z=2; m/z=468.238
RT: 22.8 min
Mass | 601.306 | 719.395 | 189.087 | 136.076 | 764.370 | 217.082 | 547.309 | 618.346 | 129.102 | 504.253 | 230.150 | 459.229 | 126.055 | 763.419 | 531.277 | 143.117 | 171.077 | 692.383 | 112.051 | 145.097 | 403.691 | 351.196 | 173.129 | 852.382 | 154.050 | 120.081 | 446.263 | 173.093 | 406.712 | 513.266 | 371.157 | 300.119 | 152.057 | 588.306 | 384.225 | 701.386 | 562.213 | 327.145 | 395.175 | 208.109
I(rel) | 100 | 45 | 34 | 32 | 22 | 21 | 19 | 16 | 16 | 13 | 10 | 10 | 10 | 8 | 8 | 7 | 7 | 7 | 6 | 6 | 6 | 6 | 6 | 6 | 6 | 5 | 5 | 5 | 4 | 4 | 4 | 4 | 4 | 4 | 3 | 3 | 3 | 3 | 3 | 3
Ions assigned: 719.395 -> y7, 189.087 -> a2, 217.082 -> b2, 547.309 -> y5, 618.346 -> y6, 459.229 -> precursor-H2O^2+, 351.196 -> y7-H2O^2+, 446.263 -> y4, 371.157 -> b4-H2O, 300.119 -> b3-H2O, 701.386 -> y7-H2O
Sequence: SETATKEGI (prob. 99%)
PTMs: none | Calculated monoisotopic mass: 934.4607 Da | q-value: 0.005 | Protein match: Zinc finger protein 397 (ZNF397, Q8NF99) | Taxon: Homo sapiens | Precursor neutral mass: 934.461 Da | Order not shown by the fragments: S1-E2, K6-I9

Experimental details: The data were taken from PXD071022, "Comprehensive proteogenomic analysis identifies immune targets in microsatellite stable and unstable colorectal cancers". This sample is of Homo sapiens origin. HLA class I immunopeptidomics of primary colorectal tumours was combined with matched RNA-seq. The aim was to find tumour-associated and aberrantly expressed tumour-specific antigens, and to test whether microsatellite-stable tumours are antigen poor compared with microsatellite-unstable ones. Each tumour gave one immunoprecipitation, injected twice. Conditions of this sample: material: primary tumor tissue (sigmoid colon); clinical group: colon adenocarcinoma; extract: HLA class I peptides (W6/32 immunoprecipitation). Digestion protocol: none (no protease). Spectra from Orbitrap Ascend.